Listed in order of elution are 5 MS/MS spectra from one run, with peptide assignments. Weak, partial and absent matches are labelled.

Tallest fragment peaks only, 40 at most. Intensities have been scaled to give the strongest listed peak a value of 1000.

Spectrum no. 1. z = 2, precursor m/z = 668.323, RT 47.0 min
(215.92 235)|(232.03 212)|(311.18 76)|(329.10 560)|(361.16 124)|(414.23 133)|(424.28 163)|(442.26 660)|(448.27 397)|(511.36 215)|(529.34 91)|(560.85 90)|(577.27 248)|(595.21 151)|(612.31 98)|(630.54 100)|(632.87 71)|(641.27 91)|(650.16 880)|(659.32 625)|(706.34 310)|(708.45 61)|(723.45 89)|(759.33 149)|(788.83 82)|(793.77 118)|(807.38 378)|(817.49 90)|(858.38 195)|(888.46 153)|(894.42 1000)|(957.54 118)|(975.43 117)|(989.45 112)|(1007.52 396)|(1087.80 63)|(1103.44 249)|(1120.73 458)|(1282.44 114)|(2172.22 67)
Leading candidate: SQLLSTEESEGR
Confidence: confident, 99%
PTMs: none | Calculated mass: 1334.6314 Da | Intensity explained: 78% | Bond coverage: 9 of 11 | Protein match: AprB (aprB, A6YCU2) | Observed mass: 1334.631 Da | Termini: one end was not made by the enzyme
Interpreted peaks: b2 at 215.92; y2 at 232.03; b3-H2O at 311.18; b3 at 329.10; y3 at 361.16; a4 at 414.23; b4-H2O at 424.28; b4 at 442.26; y4 at 448.27; b5-H2O at 511.36; b5 at 529.34; y10²⁺ at 560.85; y5 at 577.27; b6-H2O at 612.31; b6 at 630.54; parent-H2O²⁺ at 659.32; y6 at 706.34; b7 at 759.33; y7 at 807.38; b8 at 888.46; y8 at 894.42; b9-H2O at 957.54; b9 at 975.43; y9-H2O at 989.45; y9 at 1007.52; y10-NH3 at 1103.44; y10 at 1120.73

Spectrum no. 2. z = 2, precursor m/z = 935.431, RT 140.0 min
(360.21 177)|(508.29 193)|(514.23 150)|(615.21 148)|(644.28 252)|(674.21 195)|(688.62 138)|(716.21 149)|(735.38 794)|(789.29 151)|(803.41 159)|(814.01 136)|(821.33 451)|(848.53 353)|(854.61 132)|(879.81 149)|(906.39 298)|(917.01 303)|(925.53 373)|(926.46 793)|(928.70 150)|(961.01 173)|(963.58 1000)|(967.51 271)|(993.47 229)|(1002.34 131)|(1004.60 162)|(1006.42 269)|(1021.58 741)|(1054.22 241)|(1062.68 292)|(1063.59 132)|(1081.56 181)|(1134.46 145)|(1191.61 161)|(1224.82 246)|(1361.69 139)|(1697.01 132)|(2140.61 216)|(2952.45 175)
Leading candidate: LDGQDDYVDLGGIDFAR picked at isotope +1
Confidence: confident, 99%
PTMs: none | Calculated mass: 1867.8588 Da | Intensity explained: 53% | Bond coverage: 8 of 16 | Observed mass: 1868.847 Da (M+1 peak)
Interpreted peaks: y4 at 508.29; b6 at 644.28; y7 at 735.38; b7-H2O at 789.29; y15²⁺ at 821.33; y8 at 848.53; b8 at 906.39; parent-H2O²⁺ at 925.53; y9 at 963.58; a9 at 993.47; b9 at 1021.58; y10 at 1062.68; y10 iso1 at 1063.59; b10 at 1134.46; b11 at 1191.61; b13 at 1361.69

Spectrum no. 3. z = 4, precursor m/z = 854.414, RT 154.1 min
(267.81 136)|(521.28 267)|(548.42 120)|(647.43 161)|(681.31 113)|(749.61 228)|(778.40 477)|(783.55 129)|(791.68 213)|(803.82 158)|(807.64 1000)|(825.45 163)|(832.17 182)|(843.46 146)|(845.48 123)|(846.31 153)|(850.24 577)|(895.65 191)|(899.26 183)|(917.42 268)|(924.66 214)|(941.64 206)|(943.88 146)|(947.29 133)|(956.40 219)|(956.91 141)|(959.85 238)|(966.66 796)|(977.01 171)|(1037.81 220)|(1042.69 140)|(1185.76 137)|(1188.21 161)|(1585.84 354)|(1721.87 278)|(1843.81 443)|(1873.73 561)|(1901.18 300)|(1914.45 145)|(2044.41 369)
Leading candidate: STC(+57.02)GLSNISN(+0.98)GPPDHLRPILNQTYMVMLER
Confidence: tentative, 50%
Runners-up: STC(+57.02)GLSNISNGPPDHLRPILNQTYMVMLER picked at isotope +1 - doubtful, 15%; STC(+57.02)GLSNISNGPPDHLRPILN(+0.98)QTYMVMLER - doubtful, 10%; STC(+57.02)GLSN(+0.98)ISNGPPDHLRPILNQTYMVMLER - doubtful, 10%; something unlisted - doubtful, 15%
Protein match: Pterin-binding domain-containing protein (dnm_013350, A0A975BHW6) | Observed mass: 3413.627 Da
Interpreted peaks (best match): y4 at 548.42; y5 at 647.43; y6 at 778.40; b23³⁺ at 825.45; parent-H2O⁴⁺ at 850.24; b17-H2O²⁺ at 895.65; y23³⁺ at 899.26; y7 at 941.64; b18-H2O²⁺ at 943.88; b26³⁺ at 956.91; y8 at 1042.69

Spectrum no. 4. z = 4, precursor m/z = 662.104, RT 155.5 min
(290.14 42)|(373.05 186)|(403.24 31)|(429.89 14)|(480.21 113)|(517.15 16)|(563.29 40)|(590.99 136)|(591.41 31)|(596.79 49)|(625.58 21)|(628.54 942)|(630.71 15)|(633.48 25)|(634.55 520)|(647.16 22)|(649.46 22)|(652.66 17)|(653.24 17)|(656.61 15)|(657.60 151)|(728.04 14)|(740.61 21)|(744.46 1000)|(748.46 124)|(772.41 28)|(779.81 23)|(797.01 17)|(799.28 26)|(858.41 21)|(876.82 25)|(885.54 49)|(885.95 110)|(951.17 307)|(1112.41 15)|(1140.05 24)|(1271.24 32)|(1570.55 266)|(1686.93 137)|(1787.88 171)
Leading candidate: AKEYIDKGDLVPDEITIPMILDR picked at isotope +1
Confidence: fairly confident, 90%
PTMs: none | Calculated mass: 2643.3830 Da | Intensity explained: 81% | Bond coverage: 6 of 22 | Protein match: Adenylate kinase (adk, A0A975BKU8) | Observed mass: 2644.387 Da (M+1 peak)
Interpreted peaks: y2 at 290.14; y6²⁺ at 373.05; y3 at 403.24; y8²⁺ at 480.21; b15³⁺ at 563.29; b16-H2O³⁺ or b16-NH3³⁺ at 590.99; b16³⁺ at 596.79; b17-H2O³⁺ at 628.54; b17³⁺ at 634.55; y11-H2O²⁺ at 649.46; parent-H2O⁴⁺ at 657.60; y6 at 744.46; y22³⁺ at 858.41; b16-H2O²⁺ at 885.54; b17²⁺ at 951.17; b15 at 1686.93; b16 at 1787.88

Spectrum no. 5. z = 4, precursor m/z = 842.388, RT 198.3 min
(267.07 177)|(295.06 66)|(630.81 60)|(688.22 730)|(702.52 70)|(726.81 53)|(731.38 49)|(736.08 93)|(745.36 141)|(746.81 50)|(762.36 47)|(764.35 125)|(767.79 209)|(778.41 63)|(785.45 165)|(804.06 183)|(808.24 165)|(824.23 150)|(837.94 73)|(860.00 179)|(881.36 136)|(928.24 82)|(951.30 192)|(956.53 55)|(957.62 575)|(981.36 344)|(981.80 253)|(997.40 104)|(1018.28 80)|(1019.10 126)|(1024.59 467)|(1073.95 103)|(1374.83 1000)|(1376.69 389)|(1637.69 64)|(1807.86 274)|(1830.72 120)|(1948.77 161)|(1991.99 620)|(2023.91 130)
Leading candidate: FFEAC(+57.02)ELDFTHHLIDDFRDPAYYTWR picked at isotope +2
Confidence: confident, 99%
PTMs: carbamidomethylation on C5 | Calculated mass: 3363.5084 Da | Intensity explained: 59% | Bond coverage: 12 of 25 | Protein match: Sulfite reductase, dissimilatory-type, subunit beta (dsrB, A0A975GSN7) | Observed mass: 3365.523 Da (M+2 peak)
Interpreted peaks: a2 at 267.07; b2 at 295.06; b10²⁺ at 630.81; y10²⁺ at 688.22; y16³⁺ at 702.52; y17³⁺ at 736.08; y11²⁺ at 745.36; b12²⁺ at 767.79; y18³⁺ at 785.45; b19³⁺ at 804.06; b13²⁺ at 824.23; b14²⁺ at 881.36; y7 at 956.53; y22³⁺ at 957.62; y23³⁺ at 981.36; y24-H2O³⁺ at 1018.28; y24³⁺ at 1024.59; y10 at 1374.83; y14 at 1830.72

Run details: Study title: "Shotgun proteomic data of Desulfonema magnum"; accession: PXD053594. Source species: Desulfonema magnum str. Montpellier. Cell pellets lysed in urea/thiourea buffer, reduced, alkylated, in-solution trypsin digest (1 µg); nanoLC trap-column with 25 cm C18 column, 240 min gradient; captive spray ESI, amaZon speed ETD ion trap, positive mode, top-20 MS/MS. Peptides were generated by digestion with trypsin. Instrument = Bruker Daltonics amaZon series. Expect fragment mass errors of up to 0.5 m/z.